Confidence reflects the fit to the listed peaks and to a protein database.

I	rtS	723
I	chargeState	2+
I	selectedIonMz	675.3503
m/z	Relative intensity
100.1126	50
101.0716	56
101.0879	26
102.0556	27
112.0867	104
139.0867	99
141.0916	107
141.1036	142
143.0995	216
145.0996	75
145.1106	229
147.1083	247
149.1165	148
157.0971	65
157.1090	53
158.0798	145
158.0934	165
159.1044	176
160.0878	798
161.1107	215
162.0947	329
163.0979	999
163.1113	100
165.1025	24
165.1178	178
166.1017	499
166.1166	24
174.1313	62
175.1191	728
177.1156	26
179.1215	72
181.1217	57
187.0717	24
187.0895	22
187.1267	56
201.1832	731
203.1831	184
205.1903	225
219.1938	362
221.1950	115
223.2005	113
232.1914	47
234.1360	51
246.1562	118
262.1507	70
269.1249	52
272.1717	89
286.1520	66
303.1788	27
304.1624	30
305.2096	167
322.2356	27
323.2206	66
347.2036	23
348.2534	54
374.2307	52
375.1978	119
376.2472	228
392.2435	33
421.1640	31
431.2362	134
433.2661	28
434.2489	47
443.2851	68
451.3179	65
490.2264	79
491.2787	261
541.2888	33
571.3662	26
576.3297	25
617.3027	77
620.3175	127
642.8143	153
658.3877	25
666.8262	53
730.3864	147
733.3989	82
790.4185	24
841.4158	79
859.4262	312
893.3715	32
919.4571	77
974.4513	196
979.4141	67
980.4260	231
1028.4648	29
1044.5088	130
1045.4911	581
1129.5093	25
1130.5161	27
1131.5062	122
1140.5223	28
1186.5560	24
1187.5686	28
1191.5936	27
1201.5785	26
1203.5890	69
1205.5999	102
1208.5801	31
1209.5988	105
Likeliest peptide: [iTRAQ8plex]-ADELGEQQR
Estimated probability: 0.99
Runners-up: -
Modified residues: an iTRAQ 8-plex tag on the N-terminus
Theoretical neutral mass: 1348.6890 Da
Share of listed intensity explained: 25%
Measured neutral mass: 1348.686 Da
Residues the ladder does not order: none
Labelled peaks:
y1+: 175.1191
y2+: 303.1788
y3+: 431.2362
y5+: 617.3027
y6+: 730.3864
y7+: 859.4262
y8+: 974.4513
b1+: 376.2472
b2+: 491.2787
b3+: 620.3175
b4+: 733.3989
b5+: 790.4185
b6+: 919.4571
y1-H2O+: 157.1090
y1-NH3+: 158.0934
y2-NH3+: 286.1520
y7-H2O+: 841.4158
a1+: 348.2534
prec-NH3++: 666.8262
imm. Q: 101.0716
imm. E: 102.0556
imm. R-NH3: 112.0867
intact tag: 305.2096

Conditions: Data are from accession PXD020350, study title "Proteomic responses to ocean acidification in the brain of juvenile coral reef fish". Source organism: Acanthochromis polyacanthus. Sample conditions: material: whole brain; time: juvenile, 5 weeks old; extract: protein, tryptic peptides, SCX fractionated; mixed channels: control and elevated CO2 (short-term, long-term, inter-generational) for sensitive and tolerant parental phenotypes. The proteins were cleaved with trypsin. The experiment used Q Exactive HF as its mass spectrometer.